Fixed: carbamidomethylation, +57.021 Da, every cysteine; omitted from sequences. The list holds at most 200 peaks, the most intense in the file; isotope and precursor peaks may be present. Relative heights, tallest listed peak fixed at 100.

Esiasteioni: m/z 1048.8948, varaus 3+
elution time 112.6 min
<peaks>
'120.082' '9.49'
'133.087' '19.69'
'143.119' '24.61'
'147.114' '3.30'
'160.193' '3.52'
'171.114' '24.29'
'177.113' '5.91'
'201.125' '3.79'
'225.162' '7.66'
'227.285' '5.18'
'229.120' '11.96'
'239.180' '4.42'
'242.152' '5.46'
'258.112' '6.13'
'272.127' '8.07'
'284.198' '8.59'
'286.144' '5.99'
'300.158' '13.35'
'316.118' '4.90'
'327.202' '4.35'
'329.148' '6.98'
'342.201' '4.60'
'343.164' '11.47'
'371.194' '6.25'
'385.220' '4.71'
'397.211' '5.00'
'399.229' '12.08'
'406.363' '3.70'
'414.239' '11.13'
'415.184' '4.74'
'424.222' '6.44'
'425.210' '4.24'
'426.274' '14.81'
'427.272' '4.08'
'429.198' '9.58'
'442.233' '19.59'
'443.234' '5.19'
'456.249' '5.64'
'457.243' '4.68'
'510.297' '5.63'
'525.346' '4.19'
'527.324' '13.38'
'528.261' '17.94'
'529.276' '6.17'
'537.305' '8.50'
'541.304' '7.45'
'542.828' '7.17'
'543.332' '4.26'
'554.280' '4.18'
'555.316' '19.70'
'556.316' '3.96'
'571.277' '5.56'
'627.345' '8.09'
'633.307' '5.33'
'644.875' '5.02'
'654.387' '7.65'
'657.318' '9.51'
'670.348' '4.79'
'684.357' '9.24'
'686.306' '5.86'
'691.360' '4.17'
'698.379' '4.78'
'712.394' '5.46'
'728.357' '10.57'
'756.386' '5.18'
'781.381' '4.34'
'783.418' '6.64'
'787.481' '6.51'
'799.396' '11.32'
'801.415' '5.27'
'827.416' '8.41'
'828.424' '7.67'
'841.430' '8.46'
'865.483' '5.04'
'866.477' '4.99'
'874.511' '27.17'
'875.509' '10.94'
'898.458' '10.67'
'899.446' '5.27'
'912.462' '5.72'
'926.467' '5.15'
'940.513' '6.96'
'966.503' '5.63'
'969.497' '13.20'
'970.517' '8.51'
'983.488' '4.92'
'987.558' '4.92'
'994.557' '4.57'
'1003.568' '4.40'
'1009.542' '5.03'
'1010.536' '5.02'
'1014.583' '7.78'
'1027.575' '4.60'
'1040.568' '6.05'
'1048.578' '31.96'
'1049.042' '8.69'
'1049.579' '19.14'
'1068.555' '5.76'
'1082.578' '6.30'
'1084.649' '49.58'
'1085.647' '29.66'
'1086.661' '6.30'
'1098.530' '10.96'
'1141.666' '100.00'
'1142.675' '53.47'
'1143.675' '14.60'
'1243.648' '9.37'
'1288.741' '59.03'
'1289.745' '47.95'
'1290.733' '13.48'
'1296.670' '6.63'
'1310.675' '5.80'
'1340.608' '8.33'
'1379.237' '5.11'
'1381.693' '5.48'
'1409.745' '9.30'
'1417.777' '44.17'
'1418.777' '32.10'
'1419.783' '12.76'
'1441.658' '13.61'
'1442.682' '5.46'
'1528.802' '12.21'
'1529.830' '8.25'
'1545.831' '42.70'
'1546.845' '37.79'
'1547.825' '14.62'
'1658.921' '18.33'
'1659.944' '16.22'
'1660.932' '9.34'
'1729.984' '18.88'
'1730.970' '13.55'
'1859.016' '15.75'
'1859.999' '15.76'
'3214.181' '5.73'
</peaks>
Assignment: unassigned
Neutral mass: 3143.663 Da

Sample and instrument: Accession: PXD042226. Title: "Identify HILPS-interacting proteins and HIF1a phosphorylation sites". Organism(s): Homo sapiens. Sample details: material: RNA pull-down eluate; treatment: bait: biotinylated sense HILPS RNA. Digestion enzyme: trypsin. Mass spectrometer: Q Exactive. Fragmentation method: HCD.